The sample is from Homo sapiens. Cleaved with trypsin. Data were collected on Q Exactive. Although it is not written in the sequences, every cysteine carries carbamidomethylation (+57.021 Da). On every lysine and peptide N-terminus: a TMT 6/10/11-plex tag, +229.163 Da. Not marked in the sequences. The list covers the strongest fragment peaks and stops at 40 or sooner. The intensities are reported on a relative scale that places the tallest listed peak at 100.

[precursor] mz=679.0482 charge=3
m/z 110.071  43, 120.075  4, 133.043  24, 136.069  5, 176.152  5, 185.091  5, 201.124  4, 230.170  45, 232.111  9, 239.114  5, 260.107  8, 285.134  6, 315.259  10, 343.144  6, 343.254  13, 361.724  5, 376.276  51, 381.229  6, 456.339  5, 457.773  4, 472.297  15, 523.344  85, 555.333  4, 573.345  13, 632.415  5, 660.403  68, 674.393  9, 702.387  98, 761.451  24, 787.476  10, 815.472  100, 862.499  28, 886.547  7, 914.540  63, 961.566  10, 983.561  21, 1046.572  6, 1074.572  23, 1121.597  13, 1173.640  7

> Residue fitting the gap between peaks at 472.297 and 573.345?
Peak-to-peak difference 101.048; matches threonine (T), residue mass 101.048.

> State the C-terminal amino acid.
The residue is lysine (K).

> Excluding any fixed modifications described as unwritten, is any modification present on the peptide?
The answer is no.

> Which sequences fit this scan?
{"IETELVCVTTHFK": "99%"}

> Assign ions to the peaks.
imm. H = 110.071, imm. C(cam) = 133.043, int VT = 201.124, intact tag = 230.170, int VC-CO = 232.111, int TH = 239.114, int VC = 260.107, int HF = 285.134, a1+ = 315.259, b1+ = 343.254, y1+ = 376.276, y4++ = 381.229, b2+ = 472.297, y2+ = 523.344, b3-H2O+ = 555.333, b3+ = 573.345, y3+ = 660.403, a4+ = 674.393, b4+ = 702.387, y4+ = 761.451, a5+ = 787.476, b5+ = 815.472, y5+ = 862.499, a6+ = 886.547, b6+ = 914.540, y6+ = 961.566, a7+ = 1046.572, b7+ = 1074.572, y7+ = 1121.597, b8+ = 1173.640

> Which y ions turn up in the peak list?
y1, y2, y3, y4, y5, y6 and y7.

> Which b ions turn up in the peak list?
b1, b2, b3, b4, b5, b6, b7 and b8.

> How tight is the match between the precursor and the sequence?
The m/z should be 679.0481 in theory, so the error is +0.1 ppm.